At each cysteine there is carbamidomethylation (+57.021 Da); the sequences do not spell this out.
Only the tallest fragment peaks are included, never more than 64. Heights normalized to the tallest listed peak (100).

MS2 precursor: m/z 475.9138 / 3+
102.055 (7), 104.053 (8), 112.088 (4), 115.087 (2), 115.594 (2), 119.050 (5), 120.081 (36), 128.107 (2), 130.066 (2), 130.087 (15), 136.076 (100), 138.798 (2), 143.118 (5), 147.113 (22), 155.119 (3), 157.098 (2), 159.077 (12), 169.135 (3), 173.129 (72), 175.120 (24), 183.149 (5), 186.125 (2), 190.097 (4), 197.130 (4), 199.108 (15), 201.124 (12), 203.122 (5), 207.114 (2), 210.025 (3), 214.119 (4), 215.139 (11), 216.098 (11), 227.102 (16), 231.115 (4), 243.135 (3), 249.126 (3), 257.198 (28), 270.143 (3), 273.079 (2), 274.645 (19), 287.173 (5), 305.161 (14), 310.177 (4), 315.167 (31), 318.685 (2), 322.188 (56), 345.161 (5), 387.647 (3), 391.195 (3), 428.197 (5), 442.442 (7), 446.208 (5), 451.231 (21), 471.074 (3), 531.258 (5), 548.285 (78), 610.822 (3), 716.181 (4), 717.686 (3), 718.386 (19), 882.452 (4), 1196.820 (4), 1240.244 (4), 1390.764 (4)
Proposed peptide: TGGVMVYGIPEFR (near certain, 99%)
Mods: none | Mass error: +5.1 ppm | Order taken from the database: T1-G2, V6-Y7, G8-I9
Peak annotations: Imm-E 102.055 | Imm-M 104.053 | Imm-R-NH3 112.088 | Imm-F 120.081 | Imm-Y 136.076 | internal GV 157.098 | b2 159.077 | y1 175.120 | internal PE-CO 199.108 | internal VM-CO 203.122 | internal GGV 214.119 | b3 216.098 | internal PE 227.102 | internal VM 231.115 | y4 2+ 274.645 | a4 287.173 | y2-NH3 305.161 | b4 315.167 | y2 322.188 | internal GGVM 345.161 | b5-H2O 428.197 | b5 446.208 | y3 451.231 | y4-NH3 531.258 | y4 548.285 | y6 718.386

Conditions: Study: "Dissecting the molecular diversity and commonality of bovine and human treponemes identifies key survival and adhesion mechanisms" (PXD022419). Digestion: trypsin. Run on Q Exactive.